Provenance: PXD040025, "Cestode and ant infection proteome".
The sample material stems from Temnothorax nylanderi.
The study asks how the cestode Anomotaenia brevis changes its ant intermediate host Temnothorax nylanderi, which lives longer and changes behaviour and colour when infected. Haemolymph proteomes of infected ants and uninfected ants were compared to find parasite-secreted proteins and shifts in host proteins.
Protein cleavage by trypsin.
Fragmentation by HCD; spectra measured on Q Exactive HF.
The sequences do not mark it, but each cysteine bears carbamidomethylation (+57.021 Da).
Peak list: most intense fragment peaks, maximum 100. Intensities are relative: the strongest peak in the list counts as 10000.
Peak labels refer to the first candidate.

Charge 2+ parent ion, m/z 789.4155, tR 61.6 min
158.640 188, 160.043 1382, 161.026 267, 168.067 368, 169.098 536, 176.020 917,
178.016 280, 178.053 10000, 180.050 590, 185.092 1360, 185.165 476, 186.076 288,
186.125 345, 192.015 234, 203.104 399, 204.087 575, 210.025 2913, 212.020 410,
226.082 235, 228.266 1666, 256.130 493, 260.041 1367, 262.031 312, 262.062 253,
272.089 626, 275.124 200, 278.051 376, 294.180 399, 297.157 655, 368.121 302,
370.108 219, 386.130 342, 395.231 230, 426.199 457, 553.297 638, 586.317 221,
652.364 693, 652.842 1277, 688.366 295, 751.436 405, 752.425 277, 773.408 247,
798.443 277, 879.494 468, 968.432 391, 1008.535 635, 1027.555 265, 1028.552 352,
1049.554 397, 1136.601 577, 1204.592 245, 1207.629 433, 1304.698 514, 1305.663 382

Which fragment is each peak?
- 185.09: b2-H2O
- 203.10: b2
- 256.13: b3-H2O
- 294.18: y2
- 297.16: internal PAQ
- 395.23: y3
- 426.20: internal PAQE
- 553.30: y5
- 652.36: y6
- 652.84: y12^2+
- 688.37: y13^2+
- 751.44: y7
- 879.49: y8
- 1008.54: y9
- 1136.60: y10
- 1207.63: y11
- 1304.70: y12

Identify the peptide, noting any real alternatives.
TTAPAQEQVVSATFK [very high]

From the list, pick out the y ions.
y2, y3, y5, y6, y7, y8, y9, y10, y11, y12 and y13.

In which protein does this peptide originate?
Thioredoxin, mitochondrial-like (LOC112463451, A0A6J1QXN9, Temnothorax curvispinosus), residues 22 to 36 (other genes whose proteins hold it: 1).

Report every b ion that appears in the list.
b2.